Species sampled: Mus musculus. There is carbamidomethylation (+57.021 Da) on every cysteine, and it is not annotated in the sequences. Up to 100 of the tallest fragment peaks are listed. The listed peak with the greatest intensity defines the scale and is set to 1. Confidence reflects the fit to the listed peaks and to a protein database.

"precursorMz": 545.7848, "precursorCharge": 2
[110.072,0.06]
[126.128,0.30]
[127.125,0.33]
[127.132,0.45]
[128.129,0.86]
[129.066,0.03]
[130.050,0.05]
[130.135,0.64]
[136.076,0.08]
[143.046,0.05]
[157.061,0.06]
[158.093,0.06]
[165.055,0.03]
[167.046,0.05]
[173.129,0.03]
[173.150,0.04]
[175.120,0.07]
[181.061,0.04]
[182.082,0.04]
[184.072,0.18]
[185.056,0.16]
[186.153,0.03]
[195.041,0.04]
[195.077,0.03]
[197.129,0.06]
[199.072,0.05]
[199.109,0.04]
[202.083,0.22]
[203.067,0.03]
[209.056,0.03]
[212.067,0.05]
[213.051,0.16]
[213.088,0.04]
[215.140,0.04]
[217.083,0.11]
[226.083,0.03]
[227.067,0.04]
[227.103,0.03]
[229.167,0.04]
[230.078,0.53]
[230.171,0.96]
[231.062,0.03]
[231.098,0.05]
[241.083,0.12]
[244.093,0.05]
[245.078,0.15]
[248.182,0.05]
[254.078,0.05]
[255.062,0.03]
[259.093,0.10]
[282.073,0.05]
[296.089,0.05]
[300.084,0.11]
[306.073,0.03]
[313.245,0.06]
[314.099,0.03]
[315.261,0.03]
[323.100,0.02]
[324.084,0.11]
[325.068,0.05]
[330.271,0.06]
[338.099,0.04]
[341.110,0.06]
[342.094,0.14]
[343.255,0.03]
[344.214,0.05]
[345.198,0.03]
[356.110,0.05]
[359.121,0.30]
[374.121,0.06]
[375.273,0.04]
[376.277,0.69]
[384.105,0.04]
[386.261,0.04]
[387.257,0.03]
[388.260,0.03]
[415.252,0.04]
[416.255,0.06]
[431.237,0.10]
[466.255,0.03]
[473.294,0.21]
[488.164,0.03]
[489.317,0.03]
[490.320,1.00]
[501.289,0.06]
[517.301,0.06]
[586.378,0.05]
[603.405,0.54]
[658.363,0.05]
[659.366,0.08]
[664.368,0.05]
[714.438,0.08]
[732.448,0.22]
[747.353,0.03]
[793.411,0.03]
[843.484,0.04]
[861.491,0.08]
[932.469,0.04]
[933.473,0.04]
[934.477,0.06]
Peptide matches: no reliable match
Precursor neutral mass: 1089.555 Da